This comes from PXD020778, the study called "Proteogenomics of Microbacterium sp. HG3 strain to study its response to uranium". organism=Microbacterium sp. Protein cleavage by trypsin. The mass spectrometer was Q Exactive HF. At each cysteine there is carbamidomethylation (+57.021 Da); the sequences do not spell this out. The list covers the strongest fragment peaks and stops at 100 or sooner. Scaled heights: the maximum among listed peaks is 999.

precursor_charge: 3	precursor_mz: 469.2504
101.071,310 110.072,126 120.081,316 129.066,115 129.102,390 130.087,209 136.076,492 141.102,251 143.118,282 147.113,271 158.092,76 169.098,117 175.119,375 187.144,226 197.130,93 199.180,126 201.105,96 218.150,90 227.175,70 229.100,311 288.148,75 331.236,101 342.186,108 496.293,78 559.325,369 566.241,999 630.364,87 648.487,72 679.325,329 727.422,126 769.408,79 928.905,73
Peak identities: 147.11 is y1; 218.15 is y2; 331.24 is y3; 559.33 is y5; 630.36 is y6; 727.42 is y7; 288.15 is b2; 566.24 is b4; 679.33 is b5; 129.10 is y1-H2O; 130.09 is y1-NH3; 141.10 is internal PA-CO; 169.10 is internal PA; 201.11 is internal PM-CO; 229.10 is internal PM; 342.19 is internal PML; 136.08 is Imm-Y
Ranking:
- MRYDIPAPMLAK	0.99
Mods: none | Calculated monoisotopic mass: 1404.7258 Da | Intensity explained: 65% | Order taken from the database: M1-R2, Y3-D4, P8-M9